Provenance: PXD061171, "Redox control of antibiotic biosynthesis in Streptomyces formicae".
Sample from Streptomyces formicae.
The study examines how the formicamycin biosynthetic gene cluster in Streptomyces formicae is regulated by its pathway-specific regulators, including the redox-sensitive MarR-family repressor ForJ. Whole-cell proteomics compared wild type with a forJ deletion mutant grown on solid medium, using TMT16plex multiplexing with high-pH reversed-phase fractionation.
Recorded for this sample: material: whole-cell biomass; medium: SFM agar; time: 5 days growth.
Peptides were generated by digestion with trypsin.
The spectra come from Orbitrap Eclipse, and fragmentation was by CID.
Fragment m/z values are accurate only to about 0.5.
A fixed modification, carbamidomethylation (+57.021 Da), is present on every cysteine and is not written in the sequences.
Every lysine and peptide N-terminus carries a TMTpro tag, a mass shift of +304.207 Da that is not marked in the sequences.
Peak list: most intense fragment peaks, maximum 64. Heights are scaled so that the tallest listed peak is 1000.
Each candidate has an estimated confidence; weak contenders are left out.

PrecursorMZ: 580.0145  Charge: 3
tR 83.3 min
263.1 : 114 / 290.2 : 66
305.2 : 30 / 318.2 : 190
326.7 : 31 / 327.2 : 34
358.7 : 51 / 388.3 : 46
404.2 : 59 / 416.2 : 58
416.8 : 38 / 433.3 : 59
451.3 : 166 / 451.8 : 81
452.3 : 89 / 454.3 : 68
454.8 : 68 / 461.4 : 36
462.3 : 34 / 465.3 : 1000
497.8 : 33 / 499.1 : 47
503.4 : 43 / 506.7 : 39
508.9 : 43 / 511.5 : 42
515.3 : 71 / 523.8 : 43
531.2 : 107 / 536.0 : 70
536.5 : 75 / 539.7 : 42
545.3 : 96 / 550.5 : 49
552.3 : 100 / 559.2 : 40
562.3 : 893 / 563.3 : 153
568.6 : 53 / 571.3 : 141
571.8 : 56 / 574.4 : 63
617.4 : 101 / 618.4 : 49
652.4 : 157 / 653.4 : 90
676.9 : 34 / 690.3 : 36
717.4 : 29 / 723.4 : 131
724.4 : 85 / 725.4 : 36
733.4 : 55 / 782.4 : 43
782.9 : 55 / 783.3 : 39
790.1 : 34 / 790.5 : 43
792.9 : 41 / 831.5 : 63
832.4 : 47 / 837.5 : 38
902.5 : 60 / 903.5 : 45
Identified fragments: {"b1": 404.2, "b6++": 451.8, "b2": 503.4, "y4": 515.3, "y10-H2O++": 552.3, "b3": 617.4, "y5": 652.4, "y6": 723.4, "b5": 831.5, "b6": 902.5}
Call: VVNVDALAHQLVR (confident, 99%)
Modified residues: only the fixed ones
Molecular formula: C71[13C]7H133N21[15N]2O21
Theoretical neutral mass: 1737.0222 Da
Precursor error: -0.3 ppm
Explained intensity: 15%
Organism: Streptomyces formicae
Residues the ladder does not order: V4-D5, Q10-R13